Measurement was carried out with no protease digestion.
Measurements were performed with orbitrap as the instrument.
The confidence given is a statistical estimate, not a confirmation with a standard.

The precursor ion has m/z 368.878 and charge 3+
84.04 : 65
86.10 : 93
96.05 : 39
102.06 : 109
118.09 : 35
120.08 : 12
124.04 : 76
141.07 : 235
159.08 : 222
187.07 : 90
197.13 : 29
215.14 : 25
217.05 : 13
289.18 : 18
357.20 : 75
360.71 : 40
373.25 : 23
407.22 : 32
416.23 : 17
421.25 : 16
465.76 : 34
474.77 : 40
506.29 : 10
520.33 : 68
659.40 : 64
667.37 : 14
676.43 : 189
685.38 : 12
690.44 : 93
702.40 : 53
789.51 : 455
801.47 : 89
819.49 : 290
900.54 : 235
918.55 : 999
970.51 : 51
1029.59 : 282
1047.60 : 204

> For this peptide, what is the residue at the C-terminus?
Valine (V)

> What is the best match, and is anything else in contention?
GEEIRFRVV
Assignment confidence: confident

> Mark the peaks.
118.09 = y1, 373.25 = y3, 520.33 = y4, 676.43 = y5, 789.51 = y6, 918.55 = y7, 1047.60 = y8, 187.07 = b2, 659.40 = y5-NH3, 900.54 = y7-H2O, 1029.59 = y8-H2O, 970.51 = b8-NH3, 159.08 = a2, 84.04 = immonium E-H2O, 86.10 = immonium L/I, 102.06 = immonium E, 120.08 = immonium F

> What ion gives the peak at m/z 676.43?
m/z 676.43: y5, the last 5 residues (RFRVV), charge 1+.